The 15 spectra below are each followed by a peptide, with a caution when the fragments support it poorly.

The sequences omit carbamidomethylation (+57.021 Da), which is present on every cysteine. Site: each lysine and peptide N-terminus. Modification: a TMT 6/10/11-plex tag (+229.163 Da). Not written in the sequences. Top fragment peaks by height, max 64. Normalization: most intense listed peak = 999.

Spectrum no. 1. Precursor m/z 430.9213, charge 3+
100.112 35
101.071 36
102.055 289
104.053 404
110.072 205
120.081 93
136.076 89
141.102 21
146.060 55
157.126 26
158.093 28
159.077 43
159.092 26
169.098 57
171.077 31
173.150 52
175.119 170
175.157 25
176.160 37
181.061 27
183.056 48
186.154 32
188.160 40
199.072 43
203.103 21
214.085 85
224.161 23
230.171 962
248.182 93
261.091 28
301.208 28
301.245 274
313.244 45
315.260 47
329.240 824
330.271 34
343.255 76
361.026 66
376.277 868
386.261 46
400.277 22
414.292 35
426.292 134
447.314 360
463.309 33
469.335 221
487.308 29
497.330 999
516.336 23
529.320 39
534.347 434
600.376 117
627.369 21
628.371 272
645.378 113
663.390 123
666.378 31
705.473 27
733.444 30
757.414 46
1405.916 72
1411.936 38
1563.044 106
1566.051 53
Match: VPAMESAK
Certainty: 99%
Next best: none
Identified fragments: E immonium 102.055, M immonium 104.053, int. PA-CO 141.102, int. SA 159.077, int. PA 169.098, y2++ 224.161, cleaved tag 230.171, int. ME 261.091, a1+ 301.245, b1+ 329.240, y1+ 376.277, b2+ 426.292, y2+ 447.314, a3+ 469.335, b3+ 497.330, y3-H2O+ 516.336, y3+ 534.347, a4+ 600.376, b4+ 628.371, y4-H2O+ 645.378, y4+ 663.390, b5+ 757.414

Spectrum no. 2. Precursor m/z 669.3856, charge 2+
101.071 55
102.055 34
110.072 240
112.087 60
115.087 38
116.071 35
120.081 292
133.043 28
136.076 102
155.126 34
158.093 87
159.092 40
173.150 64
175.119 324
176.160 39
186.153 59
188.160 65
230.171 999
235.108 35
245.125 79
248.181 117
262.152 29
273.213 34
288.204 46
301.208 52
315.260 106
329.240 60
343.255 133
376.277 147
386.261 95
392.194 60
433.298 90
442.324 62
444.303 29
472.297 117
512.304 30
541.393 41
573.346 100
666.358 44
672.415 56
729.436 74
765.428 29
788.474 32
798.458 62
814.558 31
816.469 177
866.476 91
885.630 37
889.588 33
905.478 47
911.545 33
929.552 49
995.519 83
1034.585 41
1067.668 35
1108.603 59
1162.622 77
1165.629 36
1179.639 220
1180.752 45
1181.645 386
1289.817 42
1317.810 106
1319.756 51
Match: LETVGSIFSR
Certainty: 99%
Next best: none
Identified fragments: E immonium 102.055, R-NH3 immonium 112.087, F immonium 120.081, y1-NH3+ 158.093, y1+ 175.119, cleaved tag 230.171, y2-NH3+ 245.125, y2+ 262.152, a1+ 315.260, b1+ 343.255, y3-NH3+ 392.194, a2+ 444.303, b2+ 472.297, b3+ 573.346, y6+ 666.358, b4+ 672.415, b5+ 729.436, y7+ 765.428, a6+ 788.474, b6-H2O+ 798.458, b6+ 816.469, y8+ 866.476, b7-H2O+ 911.545, b7+ 929.552, y9+ 995.519

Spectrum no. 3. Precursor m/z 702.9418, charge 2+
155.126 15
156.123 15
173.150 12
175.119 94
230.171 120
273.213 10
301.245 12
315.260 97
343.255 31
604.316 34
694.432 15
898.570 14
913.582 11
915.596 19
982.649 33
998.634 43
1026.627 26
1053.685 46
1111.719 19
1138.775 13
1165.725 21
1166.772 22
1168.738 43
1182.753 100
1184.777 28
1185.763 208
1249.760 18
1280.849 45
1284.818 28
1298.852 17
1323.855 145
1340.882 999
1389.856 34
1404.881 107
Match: IM[Oxidation]KAQALR
Certainty: 90%
Next best: none
Identified fragments: y1+ 175.119, cleaved tag 230.171, a1+ 315.260, b1+ 343.255, precursor-NH3++ 694.432, y6-NH3+ 898.570, y6+ 915.596, b5-CH4SO+ 982.649, y7-CH4SO+ 998.634, b6-CH4SO+ 1053.685, b7-CH4SO+ 1166.772, precursor+ 1404.881

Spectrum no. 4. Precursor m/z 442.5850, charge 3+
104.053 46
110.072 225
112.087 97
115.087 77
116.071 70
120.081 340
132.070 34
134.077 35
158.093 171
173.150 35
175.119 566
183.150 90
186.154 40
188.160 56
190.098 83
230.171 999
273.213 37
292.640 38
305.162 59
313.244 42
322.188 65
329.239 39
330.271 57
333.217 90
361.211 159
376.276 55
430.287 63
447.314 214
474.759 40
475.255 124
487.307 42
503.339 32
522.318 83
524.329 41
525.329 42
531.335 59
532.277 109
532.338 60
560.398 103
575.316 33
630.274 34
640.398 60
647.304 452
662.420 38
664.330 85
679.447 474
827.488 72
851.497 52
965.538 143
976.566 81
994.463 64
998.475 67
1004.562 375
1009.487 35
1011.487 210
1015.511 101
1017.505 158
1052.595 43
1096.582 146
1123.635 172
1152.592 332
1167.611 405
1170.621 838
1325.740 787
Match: MNGDKFR
Certainty: 99%
Next best: none
Identified fragments: M immonium 104.053, R-NH3 immonium 112.087, F immonium 120.081, y1-NH3+ 158.093, y1+ 175.119, cleaved tag 230.171, y2-NH3+ 305.162, y2+ 322.188, a1+ 333.217, b1+ 361.211, y6-NH3++ 474.759, b2+ 475.255, b3+ 532.277, b4-NH3+ 630.274, b4+ 647.304, y3-NH3+ 662.420, y3+ 679.447, y5+ 851.497, y6+ 965.538, a5+ 976.566, b5+ 1004.562, precursor+ 1325.740

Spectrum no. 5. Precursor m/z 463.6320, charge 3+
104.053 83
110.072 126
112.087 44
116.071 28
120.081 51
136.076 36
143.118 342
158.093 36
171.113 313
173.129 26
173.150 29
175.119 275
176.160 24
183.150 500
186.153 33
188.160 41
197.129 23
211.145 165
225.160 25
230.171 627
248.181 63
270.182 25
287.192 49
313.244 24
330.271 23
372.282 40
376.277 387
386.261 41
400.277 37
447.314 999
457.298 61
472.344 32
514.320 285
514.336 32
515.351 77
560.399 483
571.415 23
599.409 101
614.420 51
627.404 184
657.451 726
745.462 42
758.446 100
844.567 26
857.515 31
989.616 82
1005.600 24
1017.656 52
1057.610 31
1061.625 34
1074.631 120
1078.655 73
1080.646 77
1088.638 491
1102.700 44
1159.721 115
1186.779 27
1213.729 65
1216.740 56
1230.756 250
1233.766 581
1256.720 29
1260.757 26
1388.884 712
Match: GLGGIMVKR
Certainty: 99%
Next best: none
Identified fragments: M immonium 104.053, R-NH3 immonium 112.087, y1-NH3+ 158.093, y1+ 175.119, cleaved tag 230.171, b1+ 287.192, a2+ 372.282, b2+ 400.277, b3+ 457.298, b4+ 514.320, y2-NH3+ 515.351, a5+ 599.409, y3-NH3+ 614.420, b5+ 627.404, y4-NH3+ 745.462, b6+ 758.446, b7+ 857.515, y7+ 989.616, y8+ 1102.700, precursor+ 1388.884

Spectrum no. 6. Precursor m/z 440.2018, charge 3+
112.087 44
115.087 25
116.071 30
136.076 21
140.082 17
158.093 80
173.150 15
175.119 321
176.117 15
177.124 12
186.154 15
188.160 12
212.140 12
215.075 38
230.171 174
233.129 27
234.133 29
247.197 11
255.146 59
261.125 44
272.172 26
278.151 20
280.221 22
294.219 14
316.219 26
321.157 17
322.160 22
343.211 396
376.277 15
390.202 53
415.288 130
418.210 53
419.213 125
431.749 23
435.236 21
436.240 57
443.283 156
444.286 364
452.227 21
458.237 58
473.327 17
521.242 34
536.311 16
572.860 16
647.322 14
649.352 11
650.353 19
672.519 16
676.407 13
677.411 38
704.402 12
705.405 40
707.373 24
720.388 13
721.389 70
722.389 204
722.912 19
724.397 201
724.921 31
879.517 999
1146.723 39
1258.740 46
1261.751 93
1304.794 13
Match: CMM[Oxidation]AQYNR
Certainty: 90%
Next best: none
Identified fragments: R-NH3 immonium 112.087, Y immonium 136.076, y1-NH3+ 158.093, y1+ 175.119, cleaved tag 230.171, b1+ 390.202, y3+ 452.227, b2+ 521.242

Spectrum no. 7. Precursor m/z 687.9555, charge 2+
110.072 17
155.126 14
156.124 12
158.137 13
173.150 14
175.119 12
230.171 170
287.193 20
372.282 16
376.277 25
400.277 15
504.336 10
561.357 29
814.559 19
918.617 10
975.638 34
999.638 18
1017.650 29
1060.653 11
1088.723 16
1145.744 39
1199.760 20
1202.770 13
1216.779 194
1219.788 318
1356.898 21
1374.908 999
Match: GLGKGGAK
Certainty: 90%
Next best: none
Identified fragments: cleaved tag 230.171, b1+ 287.193, a2+ 372.282, y1+ 376.277, b2+ 400.277, y3+ 504.336, y4+ 561.357, b4+ 814.559, y5+ 918.617, y6+ 975.638, b7+ 999.638, y7+ 1088.723, precursor+ 1374.908

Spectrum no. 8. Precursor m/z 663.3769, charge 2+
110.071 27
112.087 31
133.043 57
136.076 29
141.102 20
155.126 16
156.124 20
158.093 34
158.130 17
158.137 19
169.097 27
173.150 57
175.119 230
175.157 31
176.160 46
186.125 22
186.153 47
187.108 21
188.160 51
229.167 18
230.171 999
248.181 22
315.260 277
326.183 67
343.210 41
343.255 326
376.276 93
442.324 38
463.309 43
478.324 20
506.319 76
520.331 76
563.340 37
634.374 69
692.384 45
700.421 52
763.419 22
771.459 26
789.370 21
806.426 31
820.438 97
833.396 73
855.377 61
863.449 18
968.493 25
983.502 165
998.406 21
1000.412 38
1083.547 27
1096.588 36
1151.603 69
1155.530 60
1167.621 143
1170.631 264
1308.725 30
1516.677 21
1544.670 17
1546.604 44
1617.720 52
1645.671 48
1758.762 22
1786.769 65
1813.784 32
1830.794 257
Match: IYGENGSK
Certainty: 99%
Next best: none
Identified fragments: Y immonium 136.076, cleaved tag 230.171, a1+ 315.260, b1+ 343.255, y1+ 376.276, y2+ 463.309, a2+ 478.324, b2+ 506.319, y3+ 520.331, b3+ 563.340, y4+ 634.374, b4+ 692.384, y5+ 763.419, b5+ 806.426, y6+ 820.438, b6+ 863.449, y7+ 983.502

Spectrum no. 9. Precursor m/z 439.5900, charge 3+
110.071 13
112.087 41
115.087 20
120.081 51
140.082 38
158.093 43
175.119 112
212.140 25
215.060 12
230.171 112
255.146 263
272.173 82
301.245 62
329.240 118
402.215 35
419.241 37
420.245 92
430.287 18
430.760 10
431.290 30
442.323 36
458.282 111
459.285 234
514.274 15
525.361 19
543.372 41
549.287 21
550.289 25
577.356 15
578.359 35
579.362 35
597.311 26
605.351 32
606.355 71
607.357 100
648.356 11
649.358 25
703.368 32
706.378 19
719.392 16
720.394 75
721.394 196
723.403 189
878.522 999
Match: VITIM[Oxidation]QNPR
Certainty: 99%
Next best: none
Identified fragments: R-NH3 immonium 112.087, y1-NH3+ 158.093, y1+ 175.119, cleaved tag 230.171, y2-NH3+ 255.146, y2+ 272.173, a1+ 301.245, b1+ 329.240, b2+ 442.323, y4+ 514.274, b3-H2O+ 525.361, b3+ 543.372, y5-CH4SO+ 597.311

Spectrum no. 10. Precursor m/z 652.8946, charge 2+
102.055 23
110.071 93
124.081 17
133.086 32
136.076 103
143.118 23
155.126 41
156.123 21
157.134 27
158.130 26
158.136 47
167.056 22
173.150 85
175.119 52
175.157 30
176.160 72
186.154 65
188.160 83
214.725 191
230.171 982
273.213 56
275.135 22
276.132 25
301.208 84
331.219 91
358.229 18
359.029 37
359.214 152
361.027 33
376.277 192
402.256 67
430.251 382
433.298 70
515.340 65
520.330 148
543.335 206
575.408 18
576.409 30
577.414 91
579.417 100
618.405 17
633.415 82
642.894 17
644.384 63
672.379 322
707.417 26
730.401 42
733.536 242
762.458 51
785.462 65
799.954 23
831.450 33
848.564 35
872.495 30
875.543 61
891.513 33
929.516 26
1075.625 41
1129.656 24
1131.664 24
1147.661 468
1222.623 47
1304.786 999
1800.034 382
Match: AELEISGK
Certainty: 99%
Next best: none
Identified fragments: E immonium 102.055, cleaved tag 230.171, a1+ 273.213, b1+ 301.208, y1+ 376.277, a2+ 402.256, b2+ 430.251, y2+ 433.298, a3+ 515.340, y3+ 520.330, b3+ 543.335, y4+ 633.415, precursor-NH3++ 644.384, b4+ 672.379, y5+ 762.458, b5+ 785.462, b6+ 872.495, y6+ 875.543, b7+ 929.516, precursor+ 1304.786

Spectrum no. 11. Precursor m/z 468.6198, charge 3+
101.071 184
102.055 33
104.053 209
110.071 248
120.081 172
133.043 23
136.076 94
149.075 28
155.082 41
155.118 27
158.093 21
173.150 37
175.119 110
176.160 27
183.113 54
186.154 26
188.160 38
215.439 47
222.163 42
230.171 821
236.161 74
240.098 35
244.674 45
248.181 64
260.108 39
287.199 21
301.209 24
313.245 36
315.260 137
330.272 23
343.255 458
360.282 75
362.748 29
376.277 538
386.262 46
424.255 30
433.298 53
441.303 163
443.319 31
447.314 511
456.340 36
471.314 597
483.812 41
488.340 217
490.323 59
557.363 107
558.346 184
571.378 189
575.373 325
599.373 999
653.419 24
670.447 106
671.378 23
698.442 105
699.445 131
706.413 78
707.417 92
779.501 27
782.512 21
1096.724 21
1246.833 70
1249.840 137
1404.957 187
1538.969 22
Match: LQQVMQAK
Certainty: 99%
Next best: none
Identified fragments: Q immonium 101.071, M immonium 104.053, cleaved tag 230.171, int. MQ 260.108, a1+ 315.260, b1+ 343.255, y1+ 376.277, a2+ 443.319, y2+ 447.314, b2+ 471.314, y3-H2O+ 557.363, y3-NH3+ 558.346, a3+ 571.378, y3+ 575.373, b3+ 599.373, a4+ 670.447, b4+ 698.442, y4+ 706.413

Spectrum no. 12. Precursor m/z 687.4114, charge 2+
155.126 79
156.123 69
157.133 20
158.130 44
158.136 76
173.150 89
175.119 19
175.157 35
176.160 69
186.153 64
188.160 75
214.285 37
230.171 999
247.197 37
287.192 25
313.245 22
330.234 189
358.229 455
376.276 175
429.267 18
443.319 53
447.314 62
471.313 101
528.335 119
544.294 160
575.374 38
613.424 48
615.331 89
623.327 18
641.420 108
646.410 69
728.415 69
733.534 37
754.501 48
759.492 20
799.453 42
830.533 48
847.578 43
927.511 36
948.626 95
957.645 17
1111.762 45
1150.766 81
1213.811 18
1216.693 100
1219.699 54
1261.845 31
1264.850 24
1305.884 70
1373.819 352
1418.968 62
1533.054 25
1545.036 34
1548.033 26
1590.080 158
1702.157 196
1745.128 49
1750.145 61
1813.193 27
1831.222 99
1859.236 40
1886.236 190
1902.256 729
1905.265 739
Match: GAADAIAQAK
Certainty: 99%
Next best: none
Identified fragments: cleaved tag 230.171, b1+ 287.192, a2+ 330.234, b2+ 358.229, y1+ 376.276, b3+ 429.267, y2+ 447.314, b4+ 544.294, y3+ 575.374, b5+ 615.331, y4+ 646.410, b6+ 728.415, y5+ 759.492, b7+ 799.453, y6+ 830.533, b8+ 927.511, precursor+ 1373.819

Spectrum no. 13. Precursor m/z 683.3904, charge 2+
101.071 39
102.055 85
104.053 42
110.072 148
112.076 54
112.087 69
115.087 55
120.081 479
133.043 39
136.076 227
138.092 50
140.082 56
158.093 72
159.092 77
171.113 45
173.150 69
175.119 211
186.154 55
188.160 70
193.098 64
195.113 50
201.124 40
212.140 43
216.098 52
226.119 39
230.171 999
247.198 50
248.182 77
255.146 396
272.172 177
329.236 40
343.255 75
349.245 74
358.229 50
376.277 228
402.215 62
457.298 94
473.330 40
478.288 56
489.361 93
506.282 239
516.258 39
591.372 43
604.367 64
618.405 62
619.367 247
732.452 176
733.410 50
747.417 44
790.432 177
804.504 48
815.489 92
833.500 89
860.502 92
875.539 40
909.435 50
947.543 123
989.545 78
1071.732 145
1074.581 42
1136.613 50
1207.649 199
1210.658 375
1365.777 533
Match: FELLTNFPR
Certainty: 99%
Next best: none
Identified fragments: E immonium 102.055, R-NH3 immonium 112.087, F immonium 120.081, y1-NH3+ 158.093, y1+ 175.119, cleaved tag 230.171, y2-NH3+ 255.146, y2+ 272.172, a1+ 349.245, y3-NH3+ 402.215, a2+ 478.288, b2+ 506.282, y4-NH3+ 516.258, a3+ 591.372, b3+ 619.367, b4+ 732.452, y6+ 747.417, b5-H2O+ 815.489, b5+ 833.500, y7+ 860.502, b6+ 947.543, y8+ 989.545, precursor+ 1365.777

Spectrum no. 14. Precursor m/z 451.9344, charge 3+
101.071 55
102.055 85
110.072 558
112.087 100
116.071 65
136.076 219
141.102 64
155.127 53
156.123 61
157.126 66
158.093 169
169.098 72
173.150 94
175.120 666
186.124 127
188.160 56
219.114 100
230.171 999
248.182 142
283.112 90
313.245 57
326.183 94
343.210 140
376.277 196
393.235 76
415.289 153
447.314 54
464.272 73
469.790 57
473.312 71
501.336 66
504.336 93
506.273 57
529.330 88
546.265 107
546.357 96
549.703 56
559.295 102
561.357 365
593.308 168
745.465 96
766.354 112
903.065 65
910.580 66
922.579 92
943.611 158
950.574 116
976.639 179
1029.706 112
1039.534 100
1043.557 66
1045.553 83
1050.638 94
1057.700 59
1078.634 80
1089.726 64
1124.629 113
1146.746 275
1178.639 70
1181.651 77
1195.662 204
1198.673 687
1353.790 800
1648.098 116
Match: YAEKQTR
Certainty: 98%
Next best: none
Identified fragments: Q immonium 101.071, E immonium 102.055, R-NH3 immonium 112.087, Y immonium 136.076, y1-NH3+ 158.093, y1+ 175.120, cleaved tag 230.171, b1+ 393.235, b2+ 464.272, a4+ 922.579, b4+ 950.574, a5+ 1050.638, b5+ 1078.634, precursor+ 1353.790

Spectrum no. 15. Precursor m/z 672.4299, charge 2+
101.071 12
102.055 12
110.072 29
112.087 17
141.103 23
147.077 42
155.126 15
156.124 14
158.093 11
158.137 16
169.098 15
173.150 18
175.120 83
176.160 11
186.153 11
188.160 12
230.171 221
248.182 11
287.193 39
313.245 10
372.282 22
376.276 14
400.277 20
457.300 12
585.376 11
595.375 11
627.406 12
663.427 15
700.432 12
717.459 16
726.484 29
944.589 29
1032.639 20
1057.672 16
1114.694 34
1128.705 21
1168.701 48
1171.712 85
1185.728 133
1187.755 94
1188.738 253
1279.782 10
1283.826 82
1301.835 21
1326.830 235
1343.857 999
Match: GLGVAQGRK
Certainty: 60%
Next best: GLGVQAGRK (confidence 15%)
Identified fragments for the first candidate: Q immonium 101.071, R-NH3 immonium 112.087, cleaved tag 230.171, b1+ 287.193, a2+ 372.282, y1+ 376.276, b2+ 400.277, b3+ 457.300, b5+ 627.406, precursor-H2O++ 663.427, y4-NH3+ 700.432, y4+ 717.459, y7+ 944.589, y8+ 1057.672, precursor+ 1343.857

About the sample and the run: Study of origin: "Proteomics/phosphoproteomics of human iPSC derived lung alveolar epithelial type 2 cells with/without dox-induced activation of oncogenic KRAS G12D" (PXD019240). Biological source: Homo sapiens. Human iPSC-derived alveolar epithelial type 2 cells (iAEC2s) engineered with a doxycycline-inducible oncogenic KRAS G12D cassette were used to model the earliest events of lung adenocarcinoma initiation. Dox-exposed and vehicle-exposed cells were compared by TMT-labelled deep proteomics and phosphoproteomics; all eight samples were pooled in one TMT set, so every run holds both conditions. Digested with trypsin. Instrument: Q Exactive HF-X. These are deconvoluted peaks, so an ion of higher charge, the precursor included, can appear at its 1+ m/z.